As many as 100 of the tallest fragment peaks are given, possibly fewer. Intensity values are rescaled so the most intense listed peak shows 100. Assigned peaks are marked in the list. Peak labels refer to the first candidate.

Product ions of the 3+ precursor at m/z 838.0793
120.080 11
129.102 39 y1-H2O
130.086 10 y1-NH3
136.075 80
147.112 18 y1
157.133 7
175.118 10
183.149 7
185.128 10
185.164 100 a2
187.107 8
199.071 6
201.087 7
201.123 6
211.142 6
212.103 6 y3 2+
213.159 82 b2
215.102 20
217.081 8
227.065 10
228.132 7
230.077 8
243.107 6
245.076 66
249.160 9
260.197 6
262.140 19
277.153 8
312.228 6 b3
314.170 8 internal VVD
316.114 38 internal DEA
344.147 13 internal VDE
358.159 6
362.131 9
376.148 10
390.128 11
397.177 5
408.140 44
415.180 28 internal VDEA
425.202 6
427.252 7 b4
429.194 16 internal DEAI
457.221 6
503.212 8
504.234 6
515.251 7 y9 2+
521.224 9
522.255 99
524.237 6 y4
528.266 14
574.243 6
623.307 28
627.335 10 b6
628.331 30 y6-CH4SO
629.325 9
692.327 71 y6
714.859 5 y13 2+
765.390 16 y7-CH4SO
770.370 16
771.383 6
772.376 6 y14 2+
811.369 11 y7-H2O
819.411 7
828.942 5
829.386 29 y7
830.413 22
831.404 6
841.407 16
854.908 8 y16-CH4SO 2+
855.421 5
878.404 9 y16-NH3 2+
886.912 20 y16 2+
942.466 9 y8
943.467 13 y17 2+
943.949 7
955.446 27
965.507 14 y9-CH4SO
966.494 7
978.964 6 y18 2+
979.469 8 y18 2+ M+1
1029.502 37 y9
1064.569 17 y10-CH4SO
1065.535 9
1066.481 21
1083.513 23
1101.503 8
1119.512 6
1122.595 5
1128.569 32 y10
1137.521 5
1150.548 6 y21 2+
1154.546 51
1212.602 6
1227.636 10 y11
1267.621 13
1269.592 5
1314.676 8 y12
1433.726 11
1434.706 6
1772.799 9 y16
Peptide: LVVDEAINDDNSVVSLHPATM(+15.99)EK
Confidence: 85%
Other candidates: LVVDEAINDDNSVVSLHPSTMEK 10%
Calculated monoisotopic mass: 2511.2163 Da; Precursor mass error: -0.1 ppm; Backbone bonds with an ion: 18 of 22; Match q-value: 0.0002; Neutral mass: 2511.216 Da
Probable co-eluting peptide: EDYLAQNAFTPYDK (2+), giving 245.076 b2, 262.140 y2, 408.140 b3, 425.202 y3, 521.224 b4, 522.255 y4, 623.307 y5, 770.370 y6, 841.407 y7, 955.446 y8, 1083.513 y9, 1154.546 y10, 1267.621 y11

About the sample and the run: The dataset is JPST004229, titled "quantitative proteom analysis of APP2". This one is from Arabidopsis thaliana. The study examines how Rubisco large subunit (RbcL) in Arabidopsis is processed at its N-terminus by chloroplast aminopeptidases (MetAP1C, AMPP2) and the acetyltransferase GNAT7. It asks how disrupting this pathway affects Rubisco assembly, stimulation and stability. This dataset is a quantitative proteome analysis related to AMPP2. Protein cleavage by trypsin. Spectra from Orbitrap Exploris 480, fragmentation method HCD.